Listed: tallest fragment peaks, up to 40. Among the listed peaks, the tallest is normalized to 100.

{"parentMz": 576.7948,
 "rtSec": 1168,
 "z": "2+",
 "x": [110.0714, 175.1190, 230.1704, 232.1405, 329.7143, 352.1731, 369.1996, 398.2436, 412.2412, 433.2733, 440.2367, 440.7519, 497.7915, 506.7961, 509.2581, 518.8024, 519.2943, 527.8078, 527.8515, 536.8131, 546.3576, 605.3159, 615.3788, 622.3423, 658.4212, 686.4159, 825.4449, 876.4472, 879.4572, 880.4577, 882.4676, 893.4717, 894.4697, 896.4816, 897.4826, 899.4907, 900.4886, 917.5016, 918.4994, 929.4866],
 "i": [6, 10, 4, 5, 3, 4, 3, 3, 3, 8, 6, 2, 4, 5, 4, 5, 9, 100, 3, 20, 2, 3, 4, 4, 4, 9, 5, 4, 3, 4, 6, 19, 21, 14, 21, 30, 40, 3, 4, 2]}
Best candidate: (tmtpro)-QIS(ph)AHGR (near certain)
Modifications: a TMTpro tag on the N-terminus and phosphorylation on S3
Chemical formula: C39[13C]7H79N14[15N]2O16P
Monoisotopic mass: 1151.5773 Da
Mass error: -2.0 ppm
Share of listed intensity explained: 41%
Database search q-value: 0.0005
Protein match: Serine/threonine-protein kinase DCLK2 (DCLK2, Q8N568)
Location: 353-359
Species: Homo sapiens
Neutral mass: 1151.575 Da
Residues the ladder does not order: none
Marked peaks: 175.12: y1, 232.14: y2, 369.20: y3, 440.24: y4, 433.27: b1, 546.36: b2, 352.17: y3-NH3, 509.26: y5-H3PO4, 622.34: y6-H3PO4, 615.38: b3-H3PO4, 686.42: b4-H3PO4, 412.24: b5-H3PO4++, 440.75: b6-H3PO4++, 527.81: p-H3PO4++, 110.07: Imm-H

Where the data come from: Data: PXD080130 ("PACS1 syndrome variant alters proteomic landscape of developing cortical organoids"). Organism(s): Homo sapiens. Sample conditions: material: cortical organoids. The sample was digested using trypsin. The fragmentation method was HCD, and the measurements were made on Orbitrap Fusion Lumos.